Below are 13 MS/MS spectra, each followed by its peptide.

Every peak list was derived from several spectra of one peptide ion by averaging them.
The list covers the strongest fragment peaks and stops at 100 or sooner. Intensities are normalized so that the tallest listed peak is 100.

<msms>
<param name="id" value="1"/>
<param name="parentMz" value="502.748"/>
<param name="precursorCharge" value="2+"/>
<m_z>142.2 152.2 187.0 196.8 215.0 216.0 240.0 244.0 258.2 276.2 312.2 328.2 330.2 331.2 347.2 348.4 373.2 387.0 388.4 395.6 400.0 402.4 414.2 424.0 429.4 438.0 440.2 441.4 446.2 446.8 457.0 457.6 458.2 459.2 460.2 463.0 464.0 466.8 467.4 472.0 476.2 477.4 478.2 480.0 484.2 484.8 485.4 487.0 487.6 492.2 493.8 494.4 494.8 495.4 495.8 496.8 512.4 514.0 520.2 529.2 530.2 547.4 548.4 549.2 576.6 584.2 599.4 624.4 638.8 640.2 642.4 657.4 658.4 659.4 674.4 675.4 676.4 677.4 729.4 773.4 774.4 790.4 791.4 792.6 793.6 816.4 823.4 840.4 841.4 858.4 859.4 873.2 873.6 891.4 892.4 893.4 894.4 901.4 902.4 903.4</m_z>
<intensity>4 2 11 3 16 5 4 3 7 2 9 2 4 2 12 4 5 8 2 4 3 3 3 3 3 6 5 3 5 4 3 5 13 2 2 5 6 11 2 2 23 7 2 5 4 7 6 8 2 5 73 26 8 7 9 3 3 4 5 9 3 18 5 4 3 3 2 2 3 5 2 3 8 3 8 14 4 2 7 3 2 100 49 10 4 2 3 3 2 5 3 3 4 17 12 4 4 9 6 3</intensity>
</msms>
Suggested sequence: ITDQAEAEK (prob. 99%)
Modified residues: none; Calculated monoisotopic mass: 1003.4822 Da; Taxon: Danio rerio
Fragment ions:
  790.4 y7
  493.8 precursor-H2O++
  791.4 y7 isotope
  476.2 y4
  547.4 y5
  891.4 y8
  215.0 b2
  675.4 y6
  458.2 b4
  892.4 y8 isotope
  347.2 y3
  187.0 a2
  312.2 b3-H2O
  529.2 b5
  477.4 y4 isotope
  729.4 b7
  548.4 y5 isotope
  858.4 b8
  440.2 b4-H2O
  676.4 y6 isotope
  859.4 b8 isotope
  840.4 b8-H2O
  276.2 y2

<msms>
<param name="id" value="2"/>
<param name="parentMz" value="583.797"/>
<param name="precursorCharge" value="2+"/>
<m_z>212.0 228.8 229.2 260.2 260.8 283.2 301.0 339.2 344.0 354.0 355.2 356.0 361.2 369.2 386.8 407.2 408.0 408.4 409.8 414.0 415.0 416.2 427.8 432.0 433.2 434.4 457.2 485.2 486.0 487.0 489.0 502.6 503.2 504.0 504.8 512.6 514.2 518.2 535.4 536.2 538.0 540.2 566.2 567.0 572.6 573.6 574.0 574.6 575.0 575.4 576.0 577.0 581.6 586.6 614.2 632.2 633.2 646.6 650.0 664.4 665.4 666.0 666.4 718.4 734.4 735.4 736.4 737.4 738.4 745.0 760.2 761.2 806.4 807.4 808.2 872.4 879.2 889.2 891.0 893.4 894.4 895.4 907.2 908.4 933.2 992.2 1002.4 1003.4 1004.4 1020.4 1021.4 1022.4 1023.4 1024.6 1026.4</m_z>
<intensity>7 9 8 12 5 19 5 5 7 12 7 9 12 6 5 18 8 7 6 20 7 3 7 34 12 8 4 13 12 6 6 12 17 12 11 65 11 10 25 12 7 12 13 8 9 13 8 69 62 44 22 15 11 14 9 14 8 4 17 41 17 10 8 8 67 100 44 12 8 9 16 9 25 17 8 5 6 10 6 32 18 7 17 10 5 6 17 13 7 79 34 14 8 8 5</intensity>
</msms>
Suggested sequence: AAMSAAEQFIK (prob. 99%)
Modified residues: none; Calculated monoisotopic mass: 1165.5801 Da
Fragment ions:
  735.4 y6
  1020.4 b10
  574.6 precursor-H2O++
  512.6 y9++
  736.4 y6 isotope
  664.4 y5
  1021.4 b10 isotope
  432.0 b5
  893.4 y8
  535.4 y4
  806.4 y7
  407.2 y3
  894.4 y8 isotope
  665.4 y5 isotope
  1002.4 b10-H2O
  503.2 b6
  807.4 y7 isotope
  760.2 b8
  632.2 b7
  485.2 b6-H2O
  361.2 b4
  260.2 y2
  518.2 y4-NH3
  761.2 b8 isotope
  614.2 b7-H2O
  1024.6 y9
  718.4 y6-NH3

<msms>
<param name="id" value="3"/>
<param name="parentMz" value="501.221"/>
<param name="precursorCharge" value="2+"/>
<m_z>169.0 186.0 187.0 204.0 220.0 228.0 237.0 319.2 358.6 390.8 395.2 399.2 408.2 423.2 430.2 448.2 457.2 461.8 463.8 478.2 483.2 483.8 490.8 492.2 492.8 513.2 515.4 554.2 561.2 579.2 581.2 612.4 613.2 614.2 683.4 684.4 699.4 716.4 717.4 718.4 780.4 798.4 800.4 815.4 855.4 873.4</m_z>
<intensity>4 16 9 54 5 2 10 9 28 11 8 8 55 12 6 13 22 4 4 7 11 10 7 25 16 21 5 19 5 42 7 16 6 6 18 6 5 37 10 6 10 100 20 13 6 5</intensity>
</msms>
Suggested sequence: GEVHMEDGK (prob. 99%)
Modified residues: none; Calculated monoisotopic mass: 1000.4284 Da; Taxon: Danio rerio
Fragment ions:
  798.4 b7
  408.2 y7++
  204.0 y2
  579.2 y5
  716.4 y6
  358.6 y6++
  492.2 precursor-H2O++
  554.2 b5
  683.4 b6
  186.0 y2-H2O
  448.2 y4
  815.4 y7
  423.2 b4
  717.4 y6 isotope
  780.4 b7-H2O
  319.2 y3
  395.2 a4
  684.4 b6 isotope
  855.4 b8
  430.2 y4-H2O
  699.4 y6-NH3
  561.2 y5-H2O
  169.0 b2-H2O
  463.8 y8-H2O++

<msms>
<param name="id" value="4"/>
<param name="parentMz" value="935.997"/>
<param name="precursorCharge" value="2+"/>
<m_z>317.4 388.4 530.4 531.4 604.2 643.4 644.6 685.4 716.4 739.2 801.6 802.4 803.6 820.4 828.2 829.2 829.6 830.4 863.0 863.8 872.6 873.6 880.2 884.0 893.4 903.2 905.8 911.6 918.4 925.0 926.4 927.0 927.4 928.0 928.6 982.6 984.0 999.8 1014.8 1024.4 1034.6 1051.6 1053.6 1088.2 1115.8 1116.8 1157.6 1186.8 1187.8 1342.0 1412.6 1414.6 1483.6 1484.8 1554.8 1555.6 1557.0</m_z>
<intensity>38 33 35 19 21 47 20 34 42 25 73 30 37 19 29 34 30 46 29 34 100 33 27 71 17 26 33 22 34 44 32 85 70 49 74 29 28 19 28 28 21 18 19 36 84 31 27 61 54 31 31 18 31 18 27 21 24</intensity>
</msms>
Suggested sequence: DVGEGNLATAAASALAAAAVK (prob. 99%)
Modified residues: none; Calculated monoisotopic mass: 1869.9796 Da
Fragment ions:
  872.6 y10
  927.0 precursor-H2O++
  1115.8 y13
  928.6 b10
  801.6 y9
  1186.8 y14
  1187.8 y14 isotope
  643.4 y7
  317.4 y3
  530.4 y6
  829.2 y19++
  685.4 b7
  873.6 y10 isotope
  388.4 y4
  1116.8 y13 isotope
  802.4 y9 isotope
  982.6 b11-NH3
  1014.8 y12
  1554.8 b18
  1157.6 b13
  911.6 b10-NH3
  644.6 y7 isotope
  1053.6 b12-NH3

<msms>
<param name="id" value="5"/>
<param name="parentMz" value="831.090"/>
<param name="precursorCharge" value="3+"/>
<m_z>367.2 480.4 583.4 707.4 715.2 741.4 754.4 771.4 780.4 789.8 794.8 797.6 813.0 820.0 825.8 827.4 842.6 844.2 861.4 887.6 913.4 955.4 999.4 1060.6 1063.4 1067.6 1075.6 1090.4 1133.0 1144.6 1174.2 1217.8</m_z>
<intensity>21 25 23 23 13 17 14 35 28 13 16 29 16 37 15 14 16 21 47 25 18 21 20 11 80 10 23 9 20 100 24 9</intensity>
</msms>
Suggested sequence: LLDPGSPFLEFSQFAAYQLYGK (prob. 90%)
Modified residues: none; Calculated monoisotopic mass: 2490.2471 Da
Fragment ions:
  1144.6 b20++
  1063.4 b19++
  861.4 b16++
  771.4 y6
  480.4 y4
  707.4 b13-H2O++
  1075.6 y19++
  583.4 b6
  955.4 y16++
  367.2 y3
  1133.0 y20++
  913.4 y8
  842.6 y7
  827.4 b8
  754.4 y6-NH3
  789.8 b14++
  1060.6 y9

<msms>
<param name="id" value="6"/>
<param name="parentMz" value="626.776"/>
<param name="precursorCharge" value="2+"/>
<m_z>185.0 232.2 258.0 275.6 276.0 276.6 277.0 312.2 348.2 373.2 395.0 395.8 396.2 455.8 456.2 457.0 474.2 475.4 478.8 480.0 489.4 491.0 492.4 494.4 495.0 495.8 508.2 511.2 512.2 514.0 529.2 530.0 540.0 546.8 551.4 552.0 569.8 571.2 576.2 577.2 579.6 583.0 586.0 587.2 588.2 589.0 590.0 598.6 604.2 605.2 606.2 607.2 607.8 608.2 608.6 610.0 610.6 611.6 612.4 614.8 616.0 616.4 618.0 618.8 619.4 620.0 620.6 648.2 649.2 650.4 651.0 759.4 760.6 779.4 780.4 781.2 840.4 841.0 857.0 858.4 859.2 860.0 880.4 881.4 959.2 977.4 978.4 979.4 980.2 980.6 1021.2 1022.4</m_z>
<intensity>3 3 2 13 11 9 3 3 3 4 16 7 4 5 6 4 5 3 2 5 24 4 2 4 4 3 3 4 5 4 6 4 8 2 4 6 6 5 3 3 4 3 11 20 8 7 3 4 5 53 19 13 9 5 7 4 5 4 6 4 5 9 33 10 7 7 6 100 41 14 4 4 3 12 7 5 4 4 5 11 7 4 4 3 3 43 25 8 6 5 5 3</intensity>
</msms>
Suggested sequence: C(+57.02)DPTMPGVYGR (prob. 99%)
Modified residues: carbamidomethylation on C1; Calculated monoisotopic mass: 1251.5376 Da
Fragment ions:
  648.2 y6
  605.2 b5
  977.4 y9
  649.2 y6 isotope
  618.0 precursor-H2O++
  978.4 y9 isotope
  489.4 y9++
  587.2 b5-H2O
  606.2 b5 isotope
  395.0 y3
  779.4 y7
  858.4 b8
  276.0 b2
  588.2 b5-H2O isotope
  780.4 y7 isotope
  456.2 b4-H2O
  474.2 b4
  1021.2 b9
  880.4 y8
  232.2 y2
  258.0 b2-H2O

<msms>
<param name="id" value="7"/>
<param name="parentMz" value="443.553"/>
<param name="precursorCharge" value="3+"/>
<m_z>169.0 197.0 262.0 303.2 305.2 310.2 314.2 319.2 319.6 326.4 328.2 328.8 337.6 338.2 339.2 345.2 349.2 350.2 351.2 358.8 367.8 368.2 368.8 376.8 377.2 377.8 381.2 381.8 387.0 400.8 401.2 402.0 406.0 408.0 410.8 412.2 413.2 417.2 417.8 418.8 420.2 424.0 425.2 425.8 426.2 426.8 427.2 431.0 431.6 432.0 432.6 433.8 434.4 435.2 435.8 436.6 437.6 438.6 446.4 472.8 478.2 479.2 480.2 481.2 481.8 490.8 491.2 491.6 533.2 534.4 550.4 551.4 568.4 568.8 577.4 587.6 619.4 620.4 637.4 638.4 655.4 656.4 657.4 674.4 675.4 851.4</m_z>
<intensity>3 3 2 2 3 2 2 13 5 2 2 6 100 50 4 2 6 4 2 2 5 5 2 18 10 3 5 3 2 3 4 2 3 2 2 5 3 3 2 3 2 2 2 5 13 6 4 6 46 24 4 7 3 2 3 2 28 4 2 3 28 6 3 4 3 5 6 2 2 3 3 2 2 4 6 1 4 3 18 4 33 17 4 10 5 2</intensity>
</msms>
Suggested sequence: HITESSPVESSR (prob. 99%)
Modified residues: none; Calculated monoisotopic mass: 1327.6368 Da
Fragment ions:
  337.6 y6++
  655.4 b6
  437.6 precursor-H2O+++
  478.2 y4
  376.8 b7++
  637.4 b6-H2O
  656.4 b6 isotope
  426.2 b8++
  319.2 b6-H2O++
  674.4 y6
  349.2 y3
  577.4 y5
  479.2 y4 isotope
  675.4 y6 isotope
  638.4 b6-H2O isotope
  481.2 b4
  568.4 b5
  851.4 b8

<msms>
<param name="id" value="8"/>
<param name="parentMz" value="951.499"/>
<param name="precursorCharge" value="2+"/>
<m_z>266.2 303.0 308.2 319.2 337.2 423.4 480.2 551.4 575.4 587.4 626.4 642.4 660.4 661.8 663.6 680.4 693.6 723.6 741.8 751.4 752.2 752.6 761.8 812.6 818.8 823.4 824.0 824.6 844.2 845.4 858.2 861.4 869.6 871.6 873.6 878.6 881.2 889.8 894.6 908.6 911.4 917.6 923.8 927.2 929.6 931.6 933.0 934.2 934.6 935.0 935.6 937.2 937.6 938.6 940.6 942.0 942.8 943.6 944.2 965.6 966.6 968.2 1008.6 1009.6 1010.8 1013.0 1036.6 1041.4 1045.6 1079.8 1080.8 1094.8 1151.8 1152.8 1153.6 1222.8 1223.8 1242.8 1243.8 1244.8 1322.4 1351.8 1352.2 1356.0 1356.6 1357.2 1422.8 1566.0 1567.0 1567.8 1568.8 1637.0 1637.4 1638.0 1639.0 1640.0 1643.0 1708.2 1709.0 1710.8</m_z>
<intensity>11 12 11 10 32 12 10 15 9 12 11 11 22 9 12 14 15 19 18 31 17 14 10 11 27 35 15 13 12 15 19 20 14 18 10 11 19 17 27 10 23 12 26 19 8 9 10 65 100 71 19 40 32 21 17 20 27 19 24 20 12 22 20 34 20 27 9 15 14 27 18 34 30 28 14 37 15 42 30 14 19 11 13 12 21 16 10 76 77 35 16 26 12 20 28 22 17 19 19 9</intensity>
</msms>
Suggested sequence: GHAAPILYAAWAEAGYIK (prob. 99%)
Modified residues: none; Calculated monoisotopic mass: 1900.9836 Da
Fragment ions:
  1567.0 y14 isotope
  1566.0 y14
  1242.8 y11
  1222.8 b12
  823.4 b8
  937.6 y8
  337.2 b4
  751.4 y7
  1243.8 y11 isotope
  1151.8 b11
  942.8 precursor-H2O++
  894.6 b9
  1079.8 y10
  1637.0 y15
  660.4 b7
  938.6 y8 isotope
  965.6 b10
  1008.6 y9
  1709.0 y16 isotope
  1708.2 y16
  1080.8 y10 isotope
  1643.0 b16
  551.4 y5
  1223.8 b12 isotope
  680.4 y6
  1356.0 y12
  423.4 y3
  966.6 b10 isotope
  642.4 b7-H2O
  1351.8 b13
  266.2 b3
  1422.8 b14
  480.2 y4
  319.2 b4-H2O

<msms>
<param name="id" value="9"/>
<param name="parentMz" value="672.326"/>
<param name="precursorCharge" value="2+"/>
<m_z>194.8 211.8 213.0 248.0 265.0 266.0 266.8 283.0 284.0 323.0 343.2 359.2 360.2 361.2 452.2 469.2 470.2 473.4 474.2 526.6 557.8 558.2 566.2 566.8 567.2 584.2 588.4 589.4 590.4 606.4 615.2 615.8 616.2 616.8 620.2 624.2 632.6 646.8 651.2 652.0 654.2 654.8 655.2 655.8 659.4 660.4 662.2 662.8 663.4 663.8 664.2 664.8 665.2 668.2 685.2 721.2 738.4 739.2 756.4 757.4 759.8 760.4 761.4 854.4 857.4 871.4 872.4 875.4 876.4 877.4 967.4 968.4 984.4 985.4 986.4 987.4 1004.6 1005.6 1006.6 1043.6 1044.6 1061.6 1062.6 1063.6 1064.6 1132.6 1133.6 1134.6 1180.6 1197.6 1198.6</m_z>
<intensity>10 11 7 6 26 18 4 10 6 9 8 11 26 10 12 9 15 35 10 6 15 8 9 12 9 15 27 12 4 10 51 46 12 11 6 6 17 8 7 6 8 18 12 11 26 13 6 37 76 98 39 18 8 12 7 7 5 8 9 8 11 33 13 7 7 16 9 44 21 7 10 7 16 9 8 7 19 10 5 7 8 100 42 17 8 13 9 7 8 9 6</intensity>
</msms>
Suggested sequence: NPAGEDTADINVK (prob. 99%)
Modified residues: none; Calculated monoisotopic mass: 1342.6365 Da
Fragment ions:
  1061.6 y10
  663.8 precursor-H2O++
  615.2 y12++
  875.4 y8
  1062.6 y10 isotope
  473.4 y4
  760.4 y7
  588.4 y5
  659.4 y6
  360.2 y3
  876.4 y8 isotope
  1004.6 y9
  871.4 b9
  984.4 b10
  584.2 b6
  660.4 y6 isotope
  761.4 y7 isotope
  1132.6 y11
  566.8 y11++
  668.2 b7-NH3
  452.2 b5-NH3
  589.4 y5 isotope
  1005.6 y9 isotope
  283.0 b3
  967.4 b10-NH3
  474.2 y4 isotope
  469.2 b5
  872.4 b9 isotope
  566.2 b6-H2O
  756.4 b8
  1197.6 b12
  985.4 b10 isotope
  1133.6 y11 isotope
  1044.6 y10-NH3
  739.2 b8-NH3
  1180.6 b12-NH3
  343.2 y3-NH3
  685.2 b7
  1043.6 y10-H2O
  968.4 b10-NH3 isotope
  857.4 y8-H2O
  854.4 b9-NH3
  1198.6 b12 isotope
  738.4 b8-H2O

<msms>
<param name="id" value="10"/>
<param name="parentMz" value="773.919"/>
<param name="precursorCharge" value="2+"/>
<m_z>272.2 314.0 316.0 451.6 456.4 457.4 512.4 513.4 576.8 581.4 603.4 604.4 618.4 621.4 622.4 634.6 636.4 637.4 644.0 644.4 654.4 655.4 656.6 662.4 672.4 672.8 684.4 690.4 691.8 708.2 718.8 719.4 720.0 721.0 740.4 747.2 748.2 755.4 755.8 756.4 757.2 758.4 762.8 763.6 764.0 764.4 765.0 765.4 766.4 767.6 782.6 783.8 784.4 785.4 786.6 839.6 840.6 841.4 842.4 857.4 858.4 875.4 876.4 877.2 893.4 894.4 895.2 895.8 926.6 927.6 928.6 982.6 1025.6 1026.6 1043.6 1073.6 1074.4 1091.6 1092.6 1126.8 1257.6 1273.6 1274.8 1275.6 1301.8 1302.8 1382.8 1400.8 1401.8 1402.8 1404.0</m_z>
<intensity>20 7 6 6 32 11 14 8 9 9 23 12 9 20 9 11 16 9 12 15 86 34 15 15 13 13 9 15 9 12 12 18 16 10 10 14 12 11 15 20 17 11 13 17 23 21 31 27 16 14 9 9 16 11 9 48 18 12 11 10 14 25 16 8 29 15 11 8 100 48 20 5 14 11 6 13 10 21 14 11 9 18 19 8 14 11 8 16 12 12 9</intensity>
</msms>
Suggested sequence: LFC(+57.02)TVSGQPTPIVK (prob. 99%)
Modified residues: carbamidomethylation on C3; Calculated monoisotopic mass: 1545.8225 Da
Fragment ions:
  926.6 y9
  654.4 y6
  927.6 y9 isotope
  839.6 y8
  655.4 y6 isotope
  456.4 y4
  765.0 precursor-H2O++
  893.4 b8
  765.4 b7
  875.4 b8-H2O
  603.4 b5-H2O
  1091.6 b10
  621.4 b5
  840.6 y8 isotope
  1400.8 b13
  766.4 b7 isotope
  876.4 b8-H2O isotope
  690.4 b6-H2O
  894.4 b8 isotope
  1025.6 y10
  1301.8 b12
  1092.6 b10 isotope
  1073.6 b10-H2O
  1401.8 b13 isotope
  644.0 y12++
  457.4 y4 isotope
  1126.8 y11
  1026.6 y10 isotope
  1302.8 b12 isotope
  1074.4 b10-H2O isotope
  622.4 b5 isotope
  782.6 y7
  1382.8 b13-H2O

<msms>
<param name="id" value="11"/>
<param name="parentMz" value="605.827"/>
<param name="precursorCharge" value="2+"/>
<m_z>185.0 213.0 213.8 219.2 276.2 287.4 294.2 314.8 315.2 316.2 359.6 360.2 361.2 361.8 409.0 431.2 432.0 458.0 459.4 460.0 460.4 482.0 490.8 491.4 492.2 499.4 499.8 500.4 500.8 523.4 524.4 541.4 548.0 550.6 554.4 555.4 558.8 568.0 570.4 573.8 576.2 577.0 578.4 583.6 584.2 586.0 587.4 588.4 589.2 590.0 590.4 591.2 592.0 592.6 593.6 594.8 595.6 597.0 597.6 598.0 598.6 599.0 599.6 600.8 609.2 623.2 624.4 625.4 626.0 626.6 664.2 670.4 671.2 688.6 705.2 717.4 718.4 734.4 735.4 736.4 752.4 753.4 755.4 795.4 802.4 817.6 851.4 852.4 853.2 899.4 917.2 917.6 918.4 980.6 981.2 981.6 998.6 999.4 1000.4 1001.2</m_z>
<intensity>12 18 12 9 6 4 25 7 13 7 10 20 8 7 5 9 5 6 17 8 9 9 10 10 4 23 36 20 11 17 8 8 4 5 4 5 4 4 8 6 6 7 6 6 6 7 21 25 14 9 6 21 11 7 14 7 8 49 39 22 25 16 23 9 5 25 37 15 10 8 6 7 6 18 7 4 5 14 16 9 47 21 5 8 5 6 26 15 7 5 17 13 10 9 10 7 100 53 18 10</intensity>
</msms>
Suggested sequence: IVFVQTNDFK (prob. 99%)
Modified residues: none; Calculated monoisotopic mass: 1209.6394 Da
Fragment ions:
  998.6 y8
  999.4 y8 isotope
  597.0 precursor-H2O++
  752.4 y6
  624.4 y5
  499.8 y8++
  851.4 y7
  294.2 y2
  587.4 b5
  753.4 y6 isotope
  360.2 b3
  213.0 b2
  688.6 b6
  459.4 b4
  523.4 y4
  735.4 y6-NH3
  852.4 y7 isotope
  625.4 y5 isotope
  734.4 y6-H2O
  917.6 b8
  918.4 b8 isotope
  736.4 y6-NH3 isotope
  570.4 b5-NH3
  524.4 y4 isotope
  670.4 b6-H2O
  276.2 y2-H2O
  899.4 b8-H2O
  802.4 b7

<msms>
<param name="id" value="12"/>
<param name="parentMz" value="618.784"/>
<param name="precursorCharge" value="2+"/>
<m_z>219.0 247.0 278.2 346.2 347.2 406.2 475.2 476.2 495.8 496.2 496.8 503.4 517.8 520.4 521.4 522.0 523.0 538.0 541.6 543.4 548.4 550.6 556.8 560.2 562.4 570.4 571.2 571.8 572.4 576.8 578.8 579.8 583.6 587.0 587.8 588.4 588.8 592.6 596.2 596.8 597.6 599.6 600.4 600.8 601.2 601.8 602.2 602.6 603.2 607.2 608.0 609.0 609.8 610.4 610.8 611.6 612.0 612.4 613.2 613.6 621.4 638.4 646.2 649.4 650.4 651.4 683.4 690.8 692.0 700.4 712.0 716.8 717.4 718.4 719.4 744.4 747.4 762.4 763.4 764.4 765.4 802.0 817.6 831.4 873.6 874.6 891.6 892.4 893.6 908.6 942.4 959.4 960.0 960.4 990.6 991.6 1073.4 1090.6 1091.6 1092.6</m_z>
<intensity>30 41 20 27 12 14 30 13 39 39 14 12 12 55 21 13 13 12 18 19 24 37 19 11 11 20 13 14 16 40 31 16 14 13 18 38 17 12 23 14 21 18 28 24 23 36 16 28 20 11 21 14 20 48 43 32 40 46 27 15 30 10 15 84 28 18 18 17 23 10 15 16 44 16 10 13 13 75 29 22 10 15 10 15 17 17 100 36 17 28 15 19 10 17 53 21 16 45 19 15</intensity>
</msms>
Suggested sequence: DMVELENQMK (prob. 99%)
Modified residues: none; Calculated monoisotopic mass: 1235.5526 Da
Fragment ions:
  891.6 y7
  649.4 y5
  762.4 y6
  520.4 y4
  990.6 y8
  1090.6 b9
  717.4 b6
  495.8 y8++
  588.4 b5
  892.4 y7 isotope
  475.2 b4
  763.4 y6 isotope
  650.4 y5 isotope
  346.2 b3
  991.6 y8 isotope
  521.4 y4 isotope
  278.2 y2
  570.4 b5-H2O
  609.8 precursor-H2O++
  1091.6 b9 isotope
  718.4 b6 isotope
  831.4 b7
  406.2 y3

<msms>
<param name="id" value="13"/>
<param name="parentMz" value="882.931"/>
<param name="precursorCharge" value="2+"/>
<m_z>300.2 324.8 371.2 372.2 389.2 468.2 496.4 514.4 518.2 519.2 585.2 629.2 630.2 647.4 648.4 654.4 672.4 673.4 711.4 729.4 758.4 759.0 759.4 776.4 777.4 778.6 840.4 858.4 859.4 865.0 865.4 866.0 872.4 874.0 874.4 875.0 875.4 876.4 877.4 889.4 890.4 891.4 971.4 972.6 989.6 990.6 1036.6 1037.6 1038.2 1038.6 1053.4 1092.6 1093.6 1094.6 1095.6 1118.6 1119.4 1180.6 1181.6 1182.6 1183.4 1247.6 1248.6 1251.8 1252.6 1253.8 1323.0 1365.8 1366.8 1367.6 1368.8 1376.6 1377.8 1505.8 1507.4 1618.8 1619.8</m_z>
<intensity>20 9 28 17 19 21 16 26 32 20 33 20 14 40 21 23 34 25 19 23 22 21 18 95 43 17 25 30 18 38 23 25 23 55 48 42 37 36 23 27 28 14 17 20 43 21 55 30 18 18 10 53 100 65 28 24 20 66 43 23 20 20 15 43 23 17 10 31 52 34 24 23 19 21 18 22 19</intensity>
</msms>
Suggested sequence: ALDVDASGFIEEEELK (prob. 99%)
Modified residues: none; Calculated monoisotopic mass: 1763.8465 Da; Taxon: Danio rerio
Fragment ions:
  1093.6 y9
  776.4 y6
  1180.6 y10
  1094.6 y9 isotope
  1036.6 y8
  874.0 precursor-H2O++
  1366.8 y12
  989.6 b10
  1251.8 y11
  777.4 y6 isotope
  1181.6 y10 isotope
  647.4 y5
  672.4 b7
  585.2 b6
  518.2 y4
  1037.6 y8 isotope
  371.2 a4 or y3-H2O
  889.4 y7
  514.4 b5
  1118.6 b11
  654.4 b7-H2O
  872.4 y7-NH3
  729.4 b8
  1376.6 b13
  758.4 y6-H2O
  1618.8 b15
  648.4 y5 isotope
  1505.8 b14
  990.6 b10 isotope
  300.2 b3
  1247.6 b12
  1119.4 b11 isotope
  1619.8 b15 isotope
  389.2 y3
  711.4 b8-H2O
  496.4 b5-H2O
  1248.6 b12 isotope

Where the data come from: The biological material was derived from Danio rerio. Tandem mass spectra were obtained by CID. MS2 resolution: low (0.5 m/z tolerance).